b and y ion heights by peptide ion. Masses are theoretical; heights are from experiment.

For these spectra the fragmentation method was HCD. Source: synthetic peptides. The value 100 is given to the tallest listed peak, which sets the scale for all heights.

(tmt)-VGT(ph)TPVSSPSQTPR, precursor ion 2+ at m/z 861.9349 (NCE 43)
175.119 = 41 "y(1)"
272.172 = 95 "y(2)"
329.239 = 100 "b(1)"
373.219 = 13 "y(3)"
386.260 = 55 "b(2)"
501.278 = 5 "y(4)"
528.278 = 5 "y(10)++"
668.322 = 16 "b(4)"
685.363 = 32 "y(6)"
772.395 = 17 "y(7)"
859.427 = 19 "y(8)"
958.495 = 9 "y(9)"
1055.548 = 39 "y(10)"
1156.596 = 12 "y(11)"

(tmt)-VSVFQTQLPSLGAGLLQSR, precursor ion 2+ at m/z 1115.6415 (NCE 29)
175.119 = 8 "y(1)"
262.151 = 4 "y(2)"
329.239 = 38 "b(1)"
390.210 = 4 "y(3)"
416.271 = 27 "b(2)"
503.294 = 4 "y(4)"
515.339 = 38 "b(3)"
662.407 = 27 "b(4)"
673.399 = 8 "y(6)"
744.436 = 4 "y(7)"
790.466 = 31 "b(5)"
801.458 = 19 "y(8)"
891.514 = 19 "b(6)"
914.542 = 4 "y(9)"
1001.574 = 12 "y(10)"
1019.572 = 42 "b(7)"
1098.627 = 100 "y(11)"
1132.656 = 65 "b(8)"
1211.711 = 23 "y(12)"
1316.741 = 4 "b(10)"
1339.769 = 15 "y(13)"
1429.825 = 4 "b(11)"
1440.817 = 27 "y(14)"
1568.875 = 15 "y(15)"
1715.944 = 23 "y(16)"
1815.012 = 4 "y(17)"
1902.044 = 15 "y(18)"

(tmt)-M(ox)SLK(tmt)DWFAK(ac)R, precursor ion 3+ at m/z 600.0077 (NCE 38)
175.119 = 66 "y(1)"
345.224 = 7 "y(2)"
377.206 = 5 "b(1)"
416.262 = 9 "y(3)"
464.238 = 2 "b(2)"
467.793 = 3 "b(4)++"
525.307 = 40 "b(5)++"
563.330 = 16 "y(4)"
611.351 = 9 "y(7)++"
618.347 = 12 "b(6)++"
667.893 = 69 "y(8)++"
691.881 = 14 "b(7)++"
711.409 = 51 "y(9)++"
727.399 = 9 "b(8)++"
749.409 = 100 "y(5)"
812.452 = 8 "b(9)++"
864.436 = 11 "y(6)"

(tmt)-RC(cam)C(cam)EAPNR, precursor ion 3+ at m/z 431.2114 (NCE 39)
175.119 = 76 "y(1)"
289.162 = 15 "y(2)"
386.215 = 100 "y(3)"
418.191 = 74 "b(4)++"
453.710 = 93 "b(5)++"
457.252 = 67 "y(4)"
546.302 = 28 "b(2)"
559.258 = 32 "b(7)++"